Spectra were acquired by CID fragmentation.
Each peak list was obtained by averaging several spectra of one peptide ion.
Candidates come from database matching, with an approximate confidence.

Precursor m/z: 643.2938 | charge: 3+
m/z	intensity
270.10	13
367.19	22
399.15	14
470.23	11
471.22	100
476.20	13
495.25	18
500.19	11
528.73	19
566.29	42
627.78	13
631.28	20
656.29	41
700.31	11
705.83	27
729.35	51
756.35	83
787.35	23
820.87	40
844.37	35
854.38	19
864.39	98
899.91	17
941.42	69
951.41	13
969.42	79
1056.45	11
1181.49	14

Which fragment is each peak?
367.19 = y3 +GYK | 495.25 = y4 +Q | 566.29 = y5 +A | 729.35 = y6 +Y | 844.37 = y7 +D | 941.42 = y8 +P | 471.22 = y8++ | 1056.45 = y9 +D | 528.73 = y9++ | 627.78 = y11++ +PT | 705.83 = y12++ +R | 756.35 = y13++ +T | 820.87 = y14++ +E | 864.39 = y15++ +S | 899.91 = y16++ +A | 270.10 = b3-H2O | 399.15 = b4-H2O | 500.19 = b5-H2O | 656.29 = b6-H2O | 854.38 = b8-H2O | 969.42 = b9-H2O | 1181.49 = b11-H2O | 470.23 = int(RPTD)

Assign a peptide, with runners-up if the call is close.
EASETRPTDPDYAQGYK (prob. 99%)

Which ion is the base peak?
m/z 471.22 is y8++: the last 8 residues (PDYAQGYK), charge 2+.